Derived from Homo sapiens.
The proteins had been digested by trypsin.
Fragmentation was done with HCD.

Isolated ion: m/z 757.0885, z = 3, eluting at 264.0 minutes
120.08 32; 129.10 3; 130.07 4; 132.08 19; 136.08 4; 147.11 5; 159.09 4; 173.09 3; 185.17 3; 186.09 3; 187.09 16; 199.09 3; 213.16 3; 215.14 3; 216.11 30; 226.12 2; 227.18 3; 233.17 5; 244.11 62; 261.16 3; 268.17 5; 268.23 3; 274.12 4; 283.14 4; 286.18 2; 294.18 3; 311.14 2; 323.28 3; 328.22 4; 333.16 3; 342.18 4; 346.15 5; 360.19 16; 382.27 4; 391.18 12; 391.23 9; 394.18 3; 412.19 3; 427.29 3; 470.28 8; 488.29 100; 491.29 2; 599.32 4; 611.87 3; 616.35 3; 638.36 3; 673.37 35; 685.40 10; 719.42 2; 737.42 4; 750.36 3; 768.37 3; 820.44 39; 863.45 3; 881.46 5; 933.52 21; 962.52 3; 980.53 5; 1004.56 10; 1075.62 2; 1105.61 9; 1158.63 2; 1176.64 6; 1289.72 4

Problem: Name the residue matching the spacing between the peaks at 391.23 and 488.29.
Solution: Gap of 97.06 observed, consistent with residue mass 97.05 for proline (P).

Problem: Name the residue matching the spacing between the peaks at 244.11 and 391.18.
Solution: The gap equals 147.07 and corresponds to phenylalanine (F), which has a residue mass of 147.07.

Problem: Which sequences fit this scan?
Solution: GWFYTLLVLATALFGQPPFK (high, 99%)

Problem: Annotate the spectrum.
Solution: imm(F) at 120.08; y1-H2O+ at 129.10; imm(Y) at 136.08; y1+ at 147.11; imm(W) at 159.09; AT internal at 173.09; LV-CO internal at 185.17; GQ internal at 186.09; LV internal at 213.16; TL internal at 215.14; a2+ at 216.11; QP internal at 226.12; LL internal at 227.18; LF-CO internal at 233.17; b2+ at 244.11; LF internal at 261.16; LAT-H2O internal at 268.17; FY-CO internal at 283.14; LAT internal at 286.18; y2+ at 294.18; FY internal at 311.14; TLL internal at 328.22; FGQ internal at 333.16; PPF internal at 342.18; b3+ at 391.18; y3+ at 391.23; FYT-H2O internal at 394.18; FYT internal at 412.19; TLLV internal at 427.29; y4-H2O+ at 470.28; y4+ at 488.29; YTLL internal at 491.29; y5-NH3+ at 599.32; y5+ at 616.35; y6+ at 673.37; b6-H2O+ at 750.36; b6+ at 768.37; y7+ at 820.44; b7-H2O+ at 863.45; b7+ at 881.46; y8+ at 933.52; b8-H2O+ at 962.52; b8+ at 980.53; y9+ at 1004.56; y10+ at 1105.61; y11-H2O+ at 1158.63; y11+ at 1176.64; y12+ at 1289.72

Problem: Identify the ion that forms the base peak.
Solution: Peak m/z 488.29 -> y4+: the last 4 residues (PPFK), charge 1+.

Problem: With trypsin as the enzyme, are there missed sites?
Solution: Zero.

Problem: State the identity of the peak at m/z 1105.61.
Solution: m/z 1105.61 = y10+; the last 10 residues (TALFGQPPFK), charge 1+.